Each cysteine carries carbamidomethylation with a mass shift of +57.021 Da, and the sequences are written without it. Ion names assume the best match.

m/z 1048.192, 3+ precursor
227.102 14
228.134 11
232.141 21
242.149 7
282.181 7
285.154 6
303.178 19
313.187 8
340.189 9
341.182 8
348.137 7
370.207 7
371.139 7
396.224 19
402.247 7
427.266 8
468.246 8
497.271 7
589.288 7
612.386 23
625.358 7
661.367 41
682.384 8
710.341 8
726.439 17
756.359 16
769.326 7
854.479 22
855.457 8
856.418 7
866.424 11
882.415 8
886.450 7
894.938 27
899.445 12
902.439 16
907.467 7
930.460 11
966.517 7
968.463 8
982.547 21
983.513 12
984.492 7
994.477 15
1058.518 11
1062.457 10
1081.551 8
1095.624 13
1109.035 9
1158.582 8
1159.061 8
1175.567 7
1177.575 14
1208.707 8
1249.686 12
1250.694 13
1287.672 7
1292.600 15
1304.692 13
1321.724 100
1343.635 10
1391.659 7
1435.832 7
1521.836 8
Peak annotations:
y2 +QR 303.178
y3 +V 402.247
y5 +PL 612.386
y6 +N 726.439
y7 +Q 854.479
y8 +Q 982.547
y9 +L 1095.624
y11 +PE 1321.724
y11++ 661.367
y13 +SL 1521.836
b9 899.445
b13 1343.635
y11-NH3 1304.692
b8-NH3 769.326
b9-NH3 882.415
b10-H2O 968.463
b11-H2O 1081.551
int. PE 227.102
int. VQ 228.134
int. LQ 242.149
int. LPE 340.189
int. LQQ 370.207
int. PELQ 468.246
Peptide: LDLDNSGALSIDEFMSLPELQQNPLVQR (probable)
Modifications: none
Chemical formula: C136H220N36O47S
Calculated monoisotopic mass: 3141.5652 Da
Intensity explained: 49%
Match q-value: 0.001
Residues the ladder does not order: L1-L9, S10-E13, F14-M15, S16-L17, P18-E19, P24-L25, Q27-R28

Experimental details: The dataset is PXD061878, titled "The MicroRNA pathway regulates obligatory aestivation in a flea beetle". In terms of species, the sample is from Psylliodes chrysocephalus. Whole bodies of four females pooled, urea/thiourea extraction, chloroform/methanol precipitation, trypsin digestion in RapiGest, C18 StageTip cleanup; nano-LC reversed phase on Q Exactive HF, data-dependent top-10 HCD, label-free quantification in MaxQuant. Conditions of this sample: material: whole body, adult females (pool of 4). Digestion of the proteins employed trypsin. Ion dissociation was performed by HCD.